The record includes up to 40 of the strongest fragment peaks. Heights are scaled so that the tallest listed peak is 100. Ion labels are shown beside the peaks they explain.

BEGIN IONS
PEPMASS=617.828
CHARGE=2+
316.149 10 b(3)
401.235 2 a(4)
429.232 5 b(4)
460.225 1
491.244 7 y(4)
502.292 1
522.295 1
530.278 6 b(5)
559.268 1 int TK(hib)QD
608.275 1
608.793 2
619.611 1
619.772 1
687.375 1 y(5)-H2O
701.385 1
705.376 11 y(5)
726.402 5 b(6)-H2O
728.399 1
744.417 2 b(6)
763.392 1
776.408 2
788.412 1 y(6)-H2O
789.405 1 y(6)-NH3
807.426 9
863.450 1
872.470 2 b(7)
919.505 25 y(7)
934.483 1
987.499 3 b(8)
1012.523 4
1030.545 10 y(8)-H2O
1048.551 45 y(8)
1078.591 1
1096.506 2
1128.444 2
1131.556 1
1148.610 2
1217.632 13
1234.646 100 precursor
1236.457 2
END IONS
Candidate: SVEITK(hib)QDTK, 0.90
Mods: hydroxyisobutyrylation on K6
Formula: C52H91N13O21
Bond coverage: 7 of 9
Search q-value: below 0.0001
Observed mass: 1233.641 Da

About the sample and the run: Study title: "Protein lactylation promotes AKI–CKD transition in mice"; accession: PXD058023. organism=Mus musculus. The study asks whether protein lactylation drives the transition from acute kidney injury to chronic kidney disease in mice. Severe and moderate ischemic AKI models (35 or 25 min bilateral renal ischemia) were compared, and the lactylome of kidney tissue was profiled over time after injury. Sample conditions: material: kidney. Peptides were generated by digestion with trypsin. The measurements were made on timsTOF Pro. Multiply charged fragments may be listed at their singly charged m/z, since the data were charge-deconvoluted.